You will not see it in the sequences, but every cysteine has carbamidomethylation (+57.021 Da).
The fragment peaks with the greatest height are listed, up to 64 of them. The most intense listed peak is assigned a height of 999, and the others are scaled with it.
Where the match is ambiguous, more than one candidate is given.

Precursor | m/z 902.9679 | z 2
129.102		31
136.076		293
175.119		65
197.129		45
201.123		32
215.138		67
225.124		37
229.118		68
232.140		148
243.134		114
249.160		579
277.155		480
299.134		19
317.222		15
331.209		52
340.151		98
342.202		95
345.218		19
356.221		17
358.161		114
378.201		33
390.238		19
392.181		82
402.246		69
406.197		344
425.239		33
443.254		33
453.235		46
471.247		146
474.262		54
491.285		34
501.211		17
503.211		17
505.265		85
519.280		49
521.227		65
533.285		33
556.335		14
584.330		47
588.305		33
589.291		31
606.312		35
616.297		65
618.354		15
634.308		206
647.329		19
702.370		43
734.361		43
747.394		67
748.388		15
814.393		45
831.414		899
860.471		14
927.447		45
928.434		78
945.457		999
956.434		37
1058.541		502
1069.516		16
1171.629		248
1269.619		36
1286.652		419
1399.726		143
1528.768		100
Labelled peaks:
m/z 136.076: immonium Y
m/z 175.119: y1
m/z 201.123: internal ID-CO
m/z 215.138: internal LE-CO
m/z 225.124: internal LE-H2O
m/z 229.118: internal ID
m/z 232.140: y2
m/z 243.134: internal LE
m/z 249.160: a2
m/z 277.155: b2
m/z 299.134: internal NPS
m/z 331.209: y3
m/z 340.151: internal EID-H2O
m/z 342.202: internal IDL
m/z 356.221: internal LEI
m/z 358.161: internal EID
m/z 378.201: a3
m/z 402.246: y4
m/z 406.197: b3
m/z 471.247: internal LEID
m/z 491.285: a4
m/z 501.211: internal PSNMA
m/z 519.280: b4
m/z 533.285: y5
m/z 606.312: a5
m/z 616.297: b5-H2O
m/z 634.308: b5
m/z 647.329: y6
m/z 734.361: y7
m/z 747.394: b6
m/z 814.393: y8-NH3
m/z 831.414: y8
m/z 860.471: b7
m/z 927.447: y9-H2O
m/z 928.434: y9-NH3
m/z 945.457: y9
m/z 1058.541: y10
m/z 1171.629: y11
m/z 1269.619: y12-NH3
m/z 1286.652: y12
m/z 1399.726: y13
m/z 1528.768: y14
First choice: YLEIDLINPSNMAVGR
Est. probability: 99%
Monoisotopic mass: 1803.9189 Da; Matched intensity: 90%; Bonds covered: 14 of 15; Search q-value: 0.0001

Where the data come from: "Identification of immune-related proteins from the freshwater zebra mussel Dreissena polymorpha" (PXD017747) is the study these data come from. Sample source (organism): Dreissena polymorpha. Enzymatic digestion was performed using trypsin. What were the spectra measured on? Q Exactive HF.